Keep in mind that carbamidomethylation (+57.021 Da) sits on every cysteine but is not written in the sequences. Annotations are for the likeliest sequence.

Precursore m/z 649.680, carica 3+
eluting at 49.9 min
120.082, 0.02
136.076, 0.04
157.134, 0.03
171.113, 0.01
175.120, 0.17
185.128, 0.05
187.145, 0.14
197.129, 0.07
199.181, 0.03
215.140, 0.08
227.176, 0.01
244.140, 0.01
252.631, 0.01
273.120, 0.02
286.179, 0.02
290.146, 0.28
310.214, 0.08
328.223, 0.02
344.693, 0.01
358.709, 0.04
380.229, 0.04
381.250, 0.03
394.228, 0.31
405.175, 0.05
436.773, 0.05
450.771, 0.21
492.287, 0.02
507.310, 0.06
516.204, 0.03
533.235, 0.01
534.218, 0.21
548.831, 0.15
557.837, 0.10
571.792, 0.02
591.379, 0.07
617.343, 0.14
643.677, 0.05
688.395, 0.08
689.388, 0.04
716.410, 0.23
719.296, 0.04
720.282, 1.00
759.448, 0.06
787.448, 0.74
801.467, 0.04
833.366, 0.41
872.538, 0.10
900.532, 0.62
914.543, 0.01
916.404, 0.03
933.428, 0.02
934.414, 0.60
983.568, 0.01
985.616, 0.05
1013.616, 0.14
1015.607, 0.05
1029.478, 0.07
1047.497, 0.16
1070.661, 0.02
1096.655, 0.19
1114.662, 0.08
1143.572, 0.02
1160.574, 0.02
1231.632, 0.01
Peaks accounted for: {"175.120": "y1 +R", "290.146": "y2 +D", "405.175": "y3 +D", "534.218": "y4 +E", "720.282": "y6 +AD", "833.366": "y7 +L", "934.414": "y8 +T", "1047.497": "y9 +L", "1160.574": "y10 +L", "244.140": "b2 +SR", "252.631": "b4^2 +YP", "617.343": "b5 +L", "716.410": "b6 +V", "358.709": "b6^2", "787.448": "b7 +A", "394.228": "b7^2", "900.532": "b8 +L", "450.771": "b8^2", "1013.616": "b9 +L", "507.310": "b9^2", "1114.662": "b10 +T", "557.837": "b10^2", "273.120": "y2-17", "516.204": "y4-18", "916.404": "y8-18", "571.792": "y10-18^2", "1096.655": "b10-18", "548.831": "b10-18^2", "759.448": "a7", "872.538": "a8", "985.616": "a9", "643.677": "precursor-18^3", "157.134": "internal AL-28", "171.113": "internal VA", "185.128": "internal AL", "187.145": "internal LT-28", "197.129": "internal LT-18", "199.181": "internal LL-28", "215.140": "internal LT", "227.176": "internal LL", "286.179": "internal TLA", "310.214": "internal PLV", "328.223": "internal LLT", "381.250": "internal PLVA", "136.076": "Imm-Y"}
Top hit: SRYPLVALLTLADEDDR [confident]
Mods: none
Chemical formula: C85H139N23O29
Monoisotopic mass: 1946.0109 Da
Explained intensity: 92%
Bond coverage: 13 of 16
Measured neutral mass: 1946.018 Da
Stretches of unproven order: S1-R2, Y3-P4, A12-D13

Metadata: The sample material stems from Homo sapiens. The digest was prepared with trypsin. Peptides were fragmented with HCD.